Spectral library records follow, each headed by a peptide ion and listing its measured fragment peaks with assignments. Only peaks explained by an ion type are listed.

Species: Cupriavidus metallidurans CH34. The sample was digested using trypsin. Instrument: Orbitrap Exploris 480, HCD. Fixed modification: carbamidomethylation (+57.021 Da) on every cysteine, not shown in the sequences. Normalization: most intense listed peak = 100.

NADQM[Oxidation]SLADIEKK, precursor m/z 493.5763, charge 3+
158.092, 100 <a2> / 186.086, 39 <b2> / 257.197, 18 <y2-H2O> / 275.207, 76 <y2>
386.240, 24 <y3-H2O> / 404.253, 27 <y3> / 517.332, 37 <y4> / 581.300, 17 <y10-NH3^2>
632.367, 43 <y5> / 703.400, 85 <y6> / 816.473, 34 <y7> / 886.485, 18 <y8-NH3>
903.517, 32 <y8>
How sure: 99%

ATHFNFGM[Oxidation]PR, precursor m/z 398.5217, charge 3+
136.590, 14 <y2^2> / 158.093, 15 <y1-NH3> / 175.119, 78 <y1> / 255.145, 31 <y2-NH3>
272.172, 100 <y2> / 292.140, 13 <b3-H2O> / 310.150, 30 <b3> / 355.208, 25 <y3-CH4SO>
412.232, 61 <y4-CH4SO> / 419.207, 15 <y3> / 457.216, 19 <b4> / 476.227, 56 <y4>
559.301, 13 <y5-CH4SO> / 571.258, 16 <b5> / 820.411, 15 <y7-CH4SO>
How sure: 99%

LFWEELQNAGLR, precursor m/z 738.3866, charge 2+
159.092, 100 <imm W> / 175.119, 24 <y1> / 233.165, 53 <a2> / 242.150, 7 <internal-LQ>
261.160, 18 <b2> / 288.134, 7 <internal-WE-CO> / 306.160, 7 <internal-FW-CO> / 316.128, 15 <internal-WE>
334.155, 11 <internal-FW> / 345.227, 10 <y3> / 416.260, 9 <y4> / 445.173, 12 <internal-WEE>
463.199, 6 <internal-FWE> / 530.305, 23 <y5> / 576.283, 5 <b4> / 641.340, 8 <y6-NH3>
658.364, 43 <y6> / 771.449, 50 <y7> / 882.483, 6 <y8-H2O> / 900.489, 69 <y8>
1011.523, 14 <y9-H2O> / 1012.500, 6 <y9-NH3> / 1029.531, 87 <y9> / 1215.611, 60 <y10>
How sure: 99%

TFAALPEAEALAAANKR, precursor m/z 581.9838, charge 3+
175.119, 35 <y1> / 221.128, 100 <a2> / 249.124, 43 <b2> / 298.139, 16 <internal-PEA>
303.214, 9 <y2> / 320.160, 18 <b3> / 427.181, 9 <internal-PEAE> / 559.331, 12 <y5>
620.835, 38 <y12^2> / 630.374, 24 <y6> / 743.454, 18 <y7> / 943.527, 13 <y9>
1143.610, 10 <y11> / 1240.665, 22 <y12>
How sure: 99%